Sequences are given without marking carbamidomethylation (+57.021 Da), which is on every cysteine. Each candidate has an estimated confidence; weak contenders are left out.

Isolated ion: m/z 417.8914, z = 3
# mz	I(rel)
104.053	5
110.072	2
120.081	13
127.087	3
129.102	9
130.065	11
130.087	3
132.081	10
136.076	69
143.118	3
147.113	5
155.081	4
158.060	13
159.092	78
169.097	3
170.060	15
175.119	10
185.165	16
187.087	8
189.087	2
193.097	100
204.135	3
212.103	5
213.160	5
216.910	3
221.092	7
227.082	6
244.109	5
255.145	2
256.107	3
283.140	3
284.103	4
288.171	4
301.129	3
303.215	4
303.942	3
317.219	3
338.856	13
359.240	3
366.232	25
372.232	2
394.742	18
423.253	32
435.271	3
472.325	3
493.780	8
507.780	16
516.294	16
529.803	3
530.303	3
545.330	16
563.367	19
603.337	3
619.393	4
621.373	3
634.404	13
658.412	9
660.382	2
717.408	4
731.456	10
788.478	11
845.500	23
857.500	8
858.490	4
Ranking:
1. GYWGGPAFLRK (firm, 99%)
PTMs: none | Formula: C61H86N16O13 | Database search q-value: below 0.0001 | From protein: Sulfide:quinone oxidoreductase, mitochondrial (Sqor, Q9R112) | Protein positions: 433-443 | Measured neutral mass: 1250.652 Da
Assigned peaks: 193.097 a2, 159.092 immonium W, 136.076 immonium Y, 423.253 y8²⁺, 366.232 y6²⁺, 845.500 y8, 563.367 y4, 394.742 y7²⁺, 516.294 y9²⁺, 507.780 y9-NH3²⁺, 634.404 y5, 120.081 immonium F, 788.478 y7, 731.456 y6, 129.102 y1-H2O, 221.092 b2, 212.103 int GGP, 147.113 y1, 244.109 int WG, 303.215 y2, 155.081 int GP, 127.087 int GP-CO, 169.097 int PA, 301.129 int WGG, 283.140 int GGPA, 130.087 y1-NH3

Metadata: The sample was sourced from Mus musculus. Recorded for this sample: genotype: wild type; health: healthy. Protease used: trypsin. These are HCD spectra acquired on Q Exactive HF-X.